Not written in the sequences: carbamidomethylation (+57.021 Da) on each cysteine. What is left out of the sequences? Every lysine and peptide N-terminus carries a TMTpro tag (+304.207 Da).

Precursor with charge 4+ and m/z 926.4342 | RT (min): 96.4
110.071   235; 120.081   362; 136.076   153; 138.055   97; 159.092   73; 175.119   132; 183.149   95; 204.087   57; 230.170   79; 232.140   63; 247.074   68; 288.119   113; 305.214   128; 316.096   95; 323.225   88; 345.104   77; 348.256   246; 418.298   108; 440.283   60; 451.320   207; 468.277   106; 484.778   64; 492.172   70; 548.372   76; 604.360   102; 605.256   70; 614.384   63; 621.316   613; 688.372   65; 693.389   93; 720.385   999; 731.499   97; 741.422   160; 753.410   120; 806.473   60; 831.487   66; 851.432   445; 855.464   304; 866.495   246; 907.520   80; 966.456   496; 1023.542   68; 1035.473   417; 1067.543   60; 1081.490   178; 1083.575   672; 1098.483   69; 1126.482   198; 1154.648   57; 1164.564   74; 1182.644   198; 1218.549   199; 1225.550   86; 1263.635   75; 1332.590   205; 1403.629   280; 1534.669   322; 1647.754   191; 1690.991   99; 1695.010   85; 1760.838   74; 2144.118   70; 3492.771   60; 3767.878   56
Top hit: NSDVMDCVILDDGGFLLMANHDDYTNQIGR
Confidence: 99%
Molecular formula: C150[13C]7H245N41[15N]2O54S3
Theoretical neutral mass: 3701.7085 Da
Precursor mass error: -0.2 ppm
Share of listed intensity explained: 53%
Backbone bonds with an ion: 16 of 29
Taxon: Rattus norvegicus
Observed mass: 3701.708 Da
Annotated peaks: immonium H 110.071, immonium F 120.081, immonium Y 136.076, y(1) 175.119, y(2) 232.140, MD internal 247.074, whole tag 305.214, DDGG internal 345.104, b(3) 621.316, y(6) 688.372, b(4) 720.385, b(5) 851.432, b(6) 966.456, y(9) 1081.490, a(7) 1098.483, b(7) 1126.482, y(10) 1218.549, b(8) 1225.550, y(11) 1332.590, y(12) 1403.629, y(13) 1534.669, y(14) 1647.754, y(15) 1760.838

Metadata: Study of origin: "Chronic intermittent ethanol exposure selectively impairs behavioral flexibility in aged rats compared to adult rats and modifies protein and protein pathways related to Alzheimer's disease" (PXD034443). Origin (species): Rattus norvegicus. Sample conditions: material: hippocampus; time: aged (70 weeks old at start); tmt mix: ethanol gavage and water gavage rats; fraction: 17. Protease: trypsin. Mass spectrometer used: Q Exactive HF.